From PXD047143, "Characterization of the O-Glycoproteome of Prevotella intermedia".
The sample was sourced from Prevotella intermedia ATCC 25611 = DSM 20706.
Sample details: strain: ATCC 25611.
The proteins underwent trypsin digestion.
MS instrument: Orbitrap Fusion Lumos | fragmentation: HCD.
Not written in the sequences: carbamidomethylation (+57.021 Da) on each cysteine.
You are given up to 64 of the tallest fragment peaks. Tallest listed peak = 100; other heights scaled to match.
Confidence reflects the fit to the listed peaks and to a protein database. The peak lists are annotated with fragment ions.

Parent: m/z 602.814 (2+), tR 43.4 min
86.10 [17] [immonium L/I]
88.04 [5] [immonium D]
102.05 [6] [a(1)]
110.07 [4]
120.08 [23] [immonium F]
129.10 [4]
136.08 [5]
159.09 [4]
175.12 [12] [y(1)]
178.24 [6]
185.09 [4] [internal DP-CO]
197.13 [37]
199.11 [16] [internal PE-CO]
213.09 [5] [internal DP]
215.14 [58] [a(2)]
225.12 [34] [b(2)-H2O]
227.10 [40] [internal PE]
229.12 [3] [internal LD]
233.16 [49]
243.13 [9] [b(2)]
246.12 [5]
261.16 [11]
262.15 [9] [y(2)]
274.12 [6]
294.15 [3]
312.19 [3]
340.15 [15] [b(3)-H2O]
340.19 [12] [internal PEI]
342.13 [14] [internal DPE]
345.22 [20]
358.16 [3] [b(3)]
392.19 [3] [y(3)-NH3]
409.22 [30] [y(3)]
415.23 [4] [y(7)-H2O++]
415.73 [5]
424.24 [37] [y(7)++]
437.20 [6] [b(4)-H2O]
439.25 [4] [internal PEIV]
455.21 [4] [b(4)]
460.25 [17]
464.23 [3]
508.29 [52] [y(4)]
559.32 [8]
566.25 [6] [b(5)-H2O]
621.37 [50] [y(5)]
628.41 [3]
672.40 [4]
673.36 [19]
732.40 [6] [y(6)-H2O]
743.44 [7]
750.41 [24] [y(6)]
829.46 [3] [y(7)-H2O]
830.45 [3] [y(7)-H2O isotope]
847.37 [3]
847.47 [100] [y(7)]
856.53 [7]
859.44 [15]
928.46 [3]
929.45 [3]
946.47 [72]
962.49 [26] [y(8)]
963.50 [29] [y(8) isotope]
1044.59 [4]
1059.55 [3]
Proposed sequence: ELDPEIVFSR
Estimated probability: 0.99
Calculated monoisotopic mass: 1203.6136 Da | Intensity explained: 67% | Cleavages seen: 8 of 9 | Precursor neutral mass: 1203.613 Da | Order not shown by the fragments: E1-L2